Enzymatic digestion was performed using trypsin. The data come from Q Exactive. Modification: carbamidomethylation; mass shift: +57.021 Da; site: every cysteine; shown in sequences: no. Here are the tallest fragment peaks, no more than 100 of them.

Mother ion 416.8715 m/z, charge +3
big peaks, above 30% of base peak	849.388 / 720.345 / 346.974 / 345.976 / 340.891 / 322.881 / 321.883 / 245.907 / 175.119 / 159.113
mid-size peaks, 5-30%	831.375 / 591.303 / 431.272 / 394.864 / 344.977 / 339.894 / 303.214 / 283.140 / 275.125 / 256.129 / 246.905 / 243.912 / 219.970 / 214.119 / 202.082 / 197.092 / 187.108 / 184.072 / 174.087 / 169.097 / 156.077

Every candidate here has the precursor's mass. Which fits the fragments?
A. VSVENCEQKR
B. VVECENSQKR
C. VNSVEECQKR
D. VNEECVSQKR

C fits best.

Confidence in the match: 0.99
Interpreted peaks: 175.119 (y1), 303.214 (y2), 431.272 (y3), 591.303 (y4), 720.345 (y5), 849.388 (y6), 214.119 (b2), 831.375 (y6-H2O), 197.092 (b2-NH3), 283.140 (b3-H2O)